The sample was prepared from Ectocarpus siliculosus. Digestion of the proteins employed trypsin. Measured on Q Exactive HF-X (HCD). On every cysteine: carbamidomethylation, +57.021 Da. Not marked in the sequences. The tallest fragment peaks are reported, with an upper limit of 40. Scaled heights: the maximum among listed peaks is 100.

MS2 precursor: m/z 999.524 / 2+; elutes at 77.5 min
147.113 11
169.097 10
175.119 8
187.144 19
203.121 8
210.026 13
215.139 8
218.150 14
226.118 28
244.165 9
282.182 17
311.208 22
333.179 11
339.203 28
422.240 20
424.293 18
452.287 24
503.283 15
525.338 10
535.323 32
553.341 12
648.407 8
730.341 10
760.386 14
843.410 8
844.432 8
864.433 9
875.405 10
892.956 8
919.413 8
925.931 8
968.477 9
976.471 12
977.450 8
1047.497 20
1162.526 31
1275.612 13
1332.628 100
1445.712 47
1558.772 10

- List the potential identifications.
  - TIGPALIGLDATDQEGIDAK | 0.99

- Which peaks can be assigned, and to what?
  {"147.113": "y1+", "218.150": "y2+", "333.179": "y3+", "503.283": "y5+", "760.386": "y7+", "875.405": "y8+", "976.471": "y9+", "1047.497": "y10+", "1162.526": "y11+", "1275.612": "y12+", "1332.628": "y13+", "1445.712": "y14+", "215.139": "b2+", "553.341": "b6+", "422.240": "b5-H2O+", "535.323": "b6-H2O+", "648.407": "b7-H2O+", "187.144": "a2+", "244.165": "a3+", "525.338": "a6+", "169.097": "int. PA", "226.118": "int. GPA", "282.182": "int. PAL", "339.203": "int. IGPA", "452.287": "int. PALIG"}

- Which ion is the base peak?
  The ion at m/z 1332.628 is y13+, corresponding to the last 13 residues (GLDATDQEGIDAK), charge 1+.

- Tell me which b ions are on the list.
  b2 and b6.

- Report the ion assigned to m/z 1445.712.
  At m/z 1445.712: y14+, corresponding to the last 14 residues (IGLDATDQEGIDAK), charge 1+.

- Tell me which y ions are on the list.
  y1, y2, y3, y5, y7, y8, y9, y10, y11, y12, y13 and y14.